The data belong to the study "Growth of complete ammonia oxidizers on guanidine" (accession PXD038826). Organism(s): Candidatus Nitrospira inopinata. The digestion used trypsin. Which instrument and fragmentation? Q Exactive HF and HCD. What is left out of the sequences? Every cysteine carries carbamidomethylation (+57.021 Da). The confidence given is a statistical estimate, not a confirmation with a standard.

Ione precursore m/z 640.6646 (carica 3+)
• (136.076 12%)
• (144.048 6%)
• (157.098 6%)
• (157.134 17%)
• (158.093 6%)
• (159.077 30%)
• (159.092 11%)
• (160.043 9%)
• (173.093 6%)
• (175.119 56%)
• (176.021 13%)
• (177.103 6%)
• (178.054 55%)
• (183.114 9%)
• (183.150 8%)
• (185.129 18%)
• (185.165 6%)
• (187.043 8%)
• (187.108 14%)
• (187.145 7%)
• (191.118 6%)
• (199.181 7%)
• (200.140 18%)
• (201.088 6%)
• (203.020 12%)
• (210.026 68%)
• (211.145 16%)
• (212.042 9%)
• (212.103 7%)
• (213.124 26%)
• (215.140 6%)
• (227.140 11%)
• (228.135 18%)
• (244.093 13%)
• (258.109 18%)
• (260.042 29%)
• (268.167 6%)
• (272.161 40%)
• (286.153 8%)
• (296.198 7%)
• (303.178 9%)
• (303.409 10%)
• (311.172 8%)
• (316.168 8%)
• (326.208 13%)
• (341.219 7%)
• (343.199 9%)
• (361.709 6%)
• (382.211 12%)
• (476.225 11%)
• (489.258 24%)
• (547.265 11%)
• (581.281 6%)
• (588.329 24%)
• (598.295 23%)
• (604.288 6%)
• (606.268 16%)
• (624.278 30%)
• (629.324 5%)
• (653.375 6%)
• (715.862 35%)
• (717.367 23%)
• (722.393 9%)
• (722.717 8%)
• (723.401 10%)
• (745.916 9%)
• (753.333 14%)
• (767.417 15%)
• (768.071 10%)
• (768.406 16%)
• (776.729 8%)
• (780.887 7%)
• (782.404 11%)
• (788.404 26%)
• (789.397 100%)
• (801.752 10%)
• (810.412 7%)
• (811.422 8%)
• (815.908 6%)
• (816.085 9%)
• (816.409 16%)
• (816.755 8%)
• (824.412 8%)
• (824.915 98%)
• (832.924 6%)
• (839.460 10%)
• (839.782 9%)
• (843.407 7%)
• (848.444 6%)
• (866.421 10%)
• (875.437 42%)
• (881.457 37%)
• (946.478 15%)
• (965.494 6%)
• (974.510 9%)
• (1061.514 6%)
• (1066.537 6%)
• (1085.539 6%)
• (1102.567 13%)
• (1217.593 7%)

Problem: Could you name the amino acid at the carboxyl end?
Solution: It is arginine (R).

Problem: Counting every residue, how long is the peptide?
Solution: Peptide length = 17 residues.

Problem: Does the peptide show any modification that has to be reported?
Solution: None to report.

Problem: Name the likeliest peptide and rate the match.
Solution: SALAFGRDQVSAEVWQR, almost certain, 99%

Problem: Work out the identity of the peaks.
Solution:
175.12	y1+
303.18	y2+
489.26	y3+
588.33	y4+
717.37	y5+
788.40	y6+
875.44	y7+
974.51	y8+
1102.57	y9+
1217.59	y10+
715.86	y12++
789.40	y13++
824.92	y14++
881.46	y15++
159.08	b2+
272.16	b3+
343.20	b4+
946.48	b9+
158.09	y1-NH3+
286.15	y2-NH3+
1085.54	y9-NH3+
780.89	y13-NH3++
815.91	y14-H2O++
816.41	y14-NH3++
157.13	int AL-CO
173.09	int AE-CO
185.13	int AL
187.11	int VS
200.14	int QV-CO
201.09	int AE
228.14	int QV
244.09	int DQ
476.23	int FGRD
159.09	immonium W